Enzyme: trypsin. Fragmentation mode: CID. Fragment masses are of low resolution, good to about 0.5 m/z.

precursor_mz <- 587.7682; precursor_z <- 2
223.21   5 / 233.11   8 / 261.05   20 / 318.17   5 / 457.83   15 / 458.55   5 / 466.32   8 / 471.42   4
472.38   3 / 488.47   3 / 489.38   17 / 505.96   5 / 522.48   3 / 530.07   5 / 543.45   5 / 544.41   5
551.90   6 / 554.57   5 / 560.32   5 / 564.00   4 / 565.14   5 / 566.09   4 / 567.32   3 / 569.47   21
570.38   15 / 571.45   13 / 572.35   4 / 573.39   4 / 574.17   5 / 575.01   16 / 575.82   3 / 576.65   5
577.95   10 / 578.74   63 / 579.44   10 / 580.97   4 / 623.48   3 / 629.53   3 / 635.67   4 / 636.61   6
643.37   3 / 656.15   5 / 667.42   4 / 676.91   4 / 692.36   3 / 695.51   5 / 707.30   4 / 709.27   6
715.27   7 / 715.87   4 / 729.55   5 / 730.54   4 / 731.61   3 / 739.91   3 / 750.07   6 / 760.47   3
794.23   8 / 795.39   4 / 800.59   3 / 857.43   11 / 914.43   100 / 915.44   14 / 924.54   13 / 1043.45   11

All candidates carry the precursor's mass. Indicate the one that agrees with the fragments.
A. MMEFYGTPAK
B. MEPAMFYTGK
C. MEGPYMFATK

Which one? C, MEGPYMFATK. Matches (b and y ions) = 4 for A, 7 for B and 11 for C.

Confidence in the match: high
Fragment ions:
mz,ion
914.43,y8
578.74,p-H2O^2
261.05,b2
457.83,y8^2
915.44,y8 M+1
857.43,y7
1043.45,y9
233.11,a2
466.32,y4
709.27,b6
318.17,b3